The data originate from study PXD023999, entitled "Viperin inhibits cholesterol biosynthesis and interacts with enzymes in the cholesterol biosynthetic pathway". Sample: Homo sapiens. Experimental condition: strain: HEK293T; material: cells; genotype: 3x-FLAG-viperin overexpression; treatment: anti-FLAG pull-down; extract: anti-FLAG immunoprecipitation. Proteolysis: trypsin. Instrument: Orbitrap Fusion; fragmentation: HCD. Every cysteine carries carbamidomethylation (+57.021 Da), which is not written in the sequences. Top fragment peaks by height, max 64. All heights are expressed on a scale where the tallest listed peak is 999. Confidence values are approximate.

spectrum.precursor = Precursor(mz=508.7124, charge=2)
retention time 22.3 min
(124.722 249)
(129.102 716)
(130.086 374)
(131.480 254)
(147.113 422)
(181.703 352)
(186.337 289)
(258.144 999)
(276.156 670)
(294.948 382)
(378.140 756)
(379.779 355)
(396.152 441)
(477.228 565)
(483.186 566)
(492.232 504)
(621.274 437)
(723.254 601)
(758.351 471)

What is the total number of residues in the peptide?
The peptide has 8 residues.

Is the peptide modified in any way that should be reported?
None.

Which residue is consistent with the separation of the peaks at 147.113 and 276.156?
Subtraction gives 129.043, which matches the residue mass of glutamate (E) (129.043).

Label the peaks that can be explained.
y1+ +K	147.113
y2+ +E	276.156
y4+ +TD	492.232
y5+ +E	621.274
b3+ +EEH	396.152
y1-H2O+	129.102
y1-NH3+	130.086
y2-H2O+	258.144
b3-H2O+	378.140
b6-H2O+	723.254
internal HETD	483.186

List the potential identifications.
1. EEHETDEK | high, 99%